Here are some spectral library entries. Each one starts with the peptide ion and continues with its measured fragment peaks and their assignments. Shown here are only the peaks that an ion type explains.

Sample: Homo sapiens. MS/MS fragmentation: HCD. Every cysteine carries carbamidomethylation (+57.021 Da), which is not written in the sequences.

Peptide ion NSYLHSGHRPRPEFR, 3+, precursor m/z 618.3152
136.076 ... 177 [imm Y]; 174.087 ... 72 [a(2)]; 175.119 ... 95 [y(1)]; 202.082 ... 103 [b(2)]; 226.118 ... 59 [y(3)++]
322.187 ... 401 [y(2)]; 347.135 ... 50 [b(3)-H2O]; 365.145 ... 171 [b(3)]; 401.221 ... 77 [y(6)++]; 496.935 ... 61 [y(12)+++]
497.270 ... 86 [y(12)+++ isotope]; 548.279 ... 33 [y(4)]; 551.290 ... 136 [y(13)+++]; 576.313 ... 51 [y(9)++]; 580.301 ... 176 [y(14)+++]
611.315 ... 93 [y(10)-NH3++]; 612.312 ... 349 [p-H2O+++]; 612.642 ... 999 [p-NH3+++]; 653.332 ... 35 [b(11)++]; 679.845 ... 204 [y(11)-NH3++]
688.358 ... 281 [y(11)++]; 736.388 ... 123 [y(12)-NH3++]; 744.900 ... 181 [y(12)++]; 757.868 ... 49 [b(13)-NH3++]; 766.379 ... 470 [b(13)++]
817.920 ... 79 [y(13)-NH3++]; 826.432 ... 101 [y(13)++]; 826.933 ... 113 [y(13)++ isotope]; 839.915 ... 59 [b(14)++]
ID confidence: near certain

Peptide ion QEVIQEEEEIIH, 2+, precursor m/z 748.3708
110.072 ... 227 [imm H]; 156.077 ... 999 [y(1)]; 201.124 ... 126 [int. EV-CO]; 229.118 ... 96 [int. EV]; 230.114 ... 303 [a(2)]
240.099 ... 309 [b(2)-H2O]; 241.083 ... 213 [b(2)-NH3]; 242.151 ... 178 [int. IQ]; 258.110 ... 769 [b(2)]; 269.162 ... 432 [y(2)]
339.168 ... 347 [b(3)-H2O]; 340.151 ... 332 [b(3)-NH3]; 357.179 ... 597 [b(3)]; 370.125 ... 67 [int. EEE-H2O]; 382.245 ... 138 [y(3)]
388.137 ... 111 [int. EEE]; 452.252 ... 163 [b(4)-H2O]; 453.238 ... 141 [b(4)-NH3]; 501.220 ... 66 [int. EEEI]; 504.737 ... 214 [y(8)-H2O++]
511.290 ... 122 [y(4)]; 640.335 ... 98 [y(5)]; 739.366 ... 759 [p-H2O++]; 769.378 ... 259 [y(6)]; 880.415 ... 149 [y(7)-H2O]
898.421 ... 578 [y(7)]; 1008.462 ... 189 [y(8)-H2O]; 1009.454 ... 561 [y(8)-NH3]; 1026.479 ... 400 [y(8)]; 1096.477 ... 230 [b(9)-H2O]
1139.572 ... 423 [y(9)]; 1209.573 ... 260 [b(10)-H2O]; 1238.639 ... 273 [y(10)]; 1322.654 ... 163 [b(11)-H2O]
ID confidence: near certain

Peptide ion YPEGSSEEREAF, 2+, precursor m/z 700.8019
120.081 ... 148 [imm F]; 136.076 ... 463 [imm Y]; 166.086 ... 75 [y(1)]; 199.108 ... 313 [int. PE-CO]; 217.082 ... 36 [int. SE]
227.103 ... 293 [int. PE]; 233.128 ... 262 [a(2)]; 261.124 ... 149 [b(2)]; 284.124 ... 114 [int. PEG]; 371.155 ... 43 [int. PEGS]
390.166 ... 70 [b(3)]; 522.267 ... 76 [y(4)]; 610.266 ... 104 [y(11)-H2O++]; 619.269 ... 442 [y(11)++]; 651.310 ... 150 [y(5)]
762.342 ... 31 [y(6)-H2O]; 780.352 ... 93 [y(6)]; 867.385 ... 168 [y(7)]; 954.415 ... 185 [y(8)]; 1011.437 ... 996 [y(9)]
1122.471 ... 174 [y(10)-H2O]; 1140.479 ... 999 [y(10)]; 1237.533 ... 314 [y(11)]
ID confidence: near certain